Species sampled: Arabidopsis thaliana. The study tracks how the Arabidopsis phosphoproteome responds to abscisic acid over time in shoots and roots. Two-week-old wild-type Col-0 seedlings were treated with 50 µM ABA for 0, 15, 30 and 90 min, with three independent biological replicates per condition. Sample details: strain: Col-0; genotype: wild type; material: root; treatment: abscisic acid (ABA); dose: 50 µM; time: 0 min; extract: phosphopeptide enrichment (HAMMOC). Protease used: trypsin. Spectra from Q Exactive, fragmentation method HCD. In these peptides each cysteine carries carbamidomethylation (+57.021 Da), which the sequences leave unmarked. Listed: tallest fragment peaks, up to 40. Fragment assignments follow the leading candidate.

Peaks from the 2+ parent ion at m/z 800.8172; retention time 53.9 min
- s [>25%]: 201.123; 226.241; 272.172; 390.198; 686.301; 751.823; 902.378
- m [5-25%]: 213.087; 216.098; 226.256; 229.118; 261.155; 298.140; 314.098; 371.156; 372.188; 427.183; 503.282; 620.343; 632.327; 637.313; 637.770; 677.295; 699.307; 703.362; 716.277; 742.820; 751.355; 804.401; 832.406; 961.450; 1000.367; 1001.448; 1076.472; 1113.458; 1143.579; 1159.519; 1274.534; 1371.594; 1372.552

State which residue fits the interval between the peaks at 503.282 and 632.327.
For a gap of 129.045, the match is glutamate (E), with residue mass 129.043.

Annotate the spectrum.
a2 at 201.123, b2 at 229.118, y2 at 261.155, b3-98 at 298.140, y3-18 at 372.188, y3 at 390.198, b4-98 at 427.183, y4 at 503.282, y5 at 632.327, y11-98^2+ at 637.770, y6 at 703.362, prec-98^2+ at 751.823, y7 at 832.406, y8 at 961.450, b9-98 at 1000.367, y9 at 1076.472, b10-98 at 1113.458, y11-98 at 1274.534

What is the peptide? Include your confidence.
1) DLS(ph)EDEEAEIENK - confident, 99%

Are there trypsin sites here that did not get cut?
No, none.

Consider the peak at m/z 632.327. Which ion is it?
The ion at m/z 632.327 is y5, corresponding to the last 5 residues (EIENK), charge 1+.

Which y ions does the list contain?
y2, y3, y4, y5, y6, y7, y8 and y9.

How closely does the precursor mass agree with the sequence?
The theoretical value, m/z 800.8167, yields a relative error of +0.6 ppm.